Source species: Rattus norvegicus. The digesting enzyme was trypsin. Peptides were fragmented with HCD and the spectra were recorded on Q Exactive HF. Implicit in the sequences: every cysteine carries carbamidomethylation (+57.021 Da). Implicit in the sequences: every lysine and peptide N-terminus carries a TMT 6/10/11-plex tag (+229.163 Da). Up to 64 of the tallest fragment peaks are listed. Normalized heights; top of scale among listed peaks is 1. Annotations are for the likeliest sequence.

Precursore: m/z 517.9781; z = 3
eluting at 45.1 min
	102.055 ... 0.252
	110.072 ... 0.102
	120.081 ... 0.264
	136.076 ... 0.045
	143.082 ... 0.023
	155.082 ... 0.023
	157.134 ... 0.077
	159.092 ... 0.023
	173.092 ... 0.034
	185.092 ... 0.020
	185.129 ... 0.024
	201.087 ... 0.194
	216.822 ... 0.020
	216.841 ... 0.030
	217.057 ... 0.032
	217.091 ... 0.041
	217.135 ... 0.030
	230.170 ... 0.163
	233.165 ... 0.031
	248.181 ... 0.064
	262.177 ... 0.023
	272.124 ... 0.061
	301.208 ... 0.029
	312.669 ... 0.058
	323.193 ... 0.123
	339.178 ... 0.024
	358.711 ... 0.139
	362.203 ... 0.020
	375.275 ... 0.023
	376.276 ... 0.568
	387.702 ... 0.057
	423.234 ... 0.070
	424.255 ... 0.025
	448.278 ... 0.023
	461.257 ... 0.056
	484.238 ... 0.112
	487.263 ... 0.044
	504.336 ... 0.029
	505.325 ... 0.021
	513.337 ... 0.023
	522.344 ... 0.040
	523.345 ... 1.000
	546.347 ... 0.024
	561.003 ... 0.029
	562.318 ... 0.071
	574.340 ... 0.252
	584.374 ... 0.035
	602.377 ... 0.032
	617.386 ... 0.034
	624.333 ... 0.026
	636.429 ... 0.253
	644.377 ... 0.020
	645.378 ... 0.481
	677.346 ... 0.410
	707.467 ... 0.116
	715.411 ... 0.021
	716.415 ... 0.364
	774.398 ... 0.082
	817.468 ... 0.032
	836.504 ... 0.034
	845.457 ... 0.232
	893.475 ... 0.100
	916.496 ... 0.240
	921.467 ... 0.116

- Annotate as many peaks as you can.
  102.06 (immonium E) | 120.08 (immonium F) | 143.08 (internal AA) | 157.13 (internal LA-CO) | 173.09 (internal AE-CO) | 185.13 (internal LA) | 201.09 (internal AE) | 230.17 (cleaved tag) | 262.18 (y2++) | 272.12 (internal AAE) | 376.28 (y1) | 461.26 (b3) | 523.35 (y2) | 546.35 (a4) | 574.34 (b4) | 617.39 (a5) | 636.43 (y3) | 645.38 (b5) | 707.47 (y4) | 716.42 (b6) | 817.47 (a7) | 836.50 (y5) | 845.46 (b7) | 916.50 (b8)

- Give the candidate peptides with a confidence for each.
  SGSLAAEAIFK, firm

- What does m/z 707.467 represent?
  mz=707.467; ion=y4; description=the last 4 residues (AIFK), charge 1+

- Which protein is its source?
  Electron transfer flavoprotein-ubiquinone oxidoreductase, mitochondrial (Etfdh, Q6UPE1), residues 405 to 415.

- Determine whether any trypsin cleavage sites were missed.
  There are none.